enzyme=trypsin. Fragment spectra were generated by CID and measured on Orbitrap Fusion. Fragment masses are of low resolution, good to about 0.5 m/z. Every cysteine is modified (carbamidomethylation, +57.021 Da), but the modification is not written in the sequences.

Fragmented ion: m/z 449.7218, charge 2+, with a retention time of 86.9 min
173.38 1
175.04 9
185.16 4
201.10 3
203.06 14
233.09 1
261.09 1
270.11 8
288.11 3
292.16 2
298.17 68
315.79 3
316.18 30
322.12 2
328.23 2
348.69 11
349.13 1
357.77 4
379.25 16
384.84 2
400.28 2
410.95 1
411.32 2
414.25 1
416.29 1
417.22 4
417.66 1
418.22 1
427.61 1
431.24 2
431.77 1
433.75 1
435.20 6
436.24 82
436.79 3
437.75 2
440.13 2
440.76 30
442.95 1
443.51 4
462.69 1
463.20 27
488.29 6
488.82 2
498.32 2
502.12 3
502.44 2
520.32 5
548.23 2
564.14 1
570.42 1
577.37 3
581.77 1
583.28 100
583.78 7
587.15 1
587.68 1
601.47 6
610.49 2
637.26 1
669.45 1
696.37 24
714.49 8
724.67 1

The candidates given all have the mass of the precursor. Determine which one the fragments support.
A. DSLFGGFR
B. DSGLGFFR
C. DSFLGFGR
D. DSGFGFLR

A fits best.

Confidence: 0.99
Ion assignments: 175.04: a2 or y1, 185.16: b2-H2O, 203.06: b2, 288.11: a3, 298.17: b3-H2O, 316.18: b3, 322.12: y2, 348.69: y6++, 379.25: y3, 435.20: a4, 436.24: y4, 440.76: precursor-H2O++, 463.20: b4, 520.32: b5, 577.37: b6, 583.28: y5, 696.37: y6